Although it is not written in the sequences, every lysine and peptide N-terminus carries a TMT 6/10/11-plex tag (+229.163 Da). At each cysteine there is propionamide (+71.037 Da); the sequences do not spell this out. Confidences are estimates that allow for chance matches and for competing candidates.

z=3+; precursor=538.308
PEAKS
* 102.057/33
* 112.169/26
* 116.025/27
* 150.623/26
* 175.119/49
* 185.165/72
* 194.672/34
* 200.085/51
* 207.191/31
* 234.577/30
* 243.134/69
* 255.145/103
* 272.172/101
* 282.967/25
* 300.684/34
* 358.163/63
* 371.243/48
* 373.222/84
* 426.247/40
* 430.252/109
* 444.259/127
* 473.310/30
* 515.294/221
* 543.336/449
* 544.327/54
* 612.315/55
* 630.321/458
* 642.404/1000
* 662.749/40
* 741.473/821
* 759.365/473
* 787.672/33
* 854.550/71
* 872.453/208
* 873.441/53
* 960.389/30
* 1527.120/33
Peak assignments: y1 +R 175.119, y2 +P 272.172, y3 +T 373.222, y4 +A 444.259, y5 +A 515.294, y6 +D 630.321, y7 +E 759.365, y8 +I 872.453, b2 +AE 430.252, b3 +L 543.336, b4 +V 642.404, b5 +V 741.473, b6 +I 854.550, y2-NH3 255.145, y4-H2O 426.247, y6-H2O 612.315, int(EL) 243.134, int(IED) 358.163, immonium E 102.057
Leading candidate: AELVVIEDAATPR
ID confidence: 0.99
Mods: only the fixed ones | Matched intensity: 87% | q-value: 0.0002 | Observed mass: 1611.902 Da | Residues whose order the peaks leave open: A1-E2

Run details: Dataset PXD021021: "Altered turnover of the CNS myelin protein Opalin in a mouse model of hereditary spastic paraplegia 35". The sample under study is from Mus musculus. The sample: material: brain myelin; mixed conditions: wild type and FA2H knockout at 6, 13 and 17 months. Protease used: trypsin. Recorded on LTQ Orbitrap Velos. Fragment m/z values are singly charged equivalents where a charge could be assigned, and as recorded otherwise.